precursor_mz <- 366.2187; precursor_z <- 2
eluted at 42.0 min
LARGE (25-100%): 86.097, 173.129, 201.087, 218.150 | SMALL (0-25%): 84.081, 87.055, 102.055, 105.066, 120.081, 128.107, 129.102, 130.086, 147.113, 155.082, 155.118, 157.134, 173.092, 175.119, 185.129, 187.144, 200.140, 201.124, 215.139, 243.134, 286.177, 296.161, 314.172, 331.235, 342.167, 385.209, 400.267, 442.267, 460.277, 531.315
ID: SIAEIAK
P(correct): 99%
PTMs: none
Formula: C32H58N8O11
Theoretical neutral mass: 730.4225 Da
Mass error: +0.5 ppm
Backbone bonds with an ion: 5 of 6
Protein match: Beta-eliminating lyase (tnaA, D5RF17)
Species: Fusobacterium nucleatum
Residues whose order the peaks leave open: S1-I2
Annotated peaks: y1 = 147.113, y2 = 218.150, y3 = 331.235, y4 = 460.277, y5 = 531.315, b2 = 201.124, y1-H2O = 129.102, y1-NH3 = 130.086, y2-H2O = 200.140, y4-H2O = 442.267, a2 = 173.129, internal IA-CO = 157.134, internal AE-CO = 173.092, internal IA = 185.129, internal AE = 201.087, internal EI-CO = 215.139, internal EI = 243.134, internal IAE-H2O = 296.161, internal IAE = 314.172, internal AEIA = 385.209, K-NH3 immonium = 84.081, L/I immonium = 86.097, E immonium = 102.055

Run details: The origin of the sample is Fusobacterium nucleatum subsp. nucleatum ATCC 23726. Recorded for this sample: strain: ATCC 23726; material: cells; genome: NZ_CP028109.1. The sample was digested using trypsin. Run on Orbitrap Fusion, fragmented with HCD.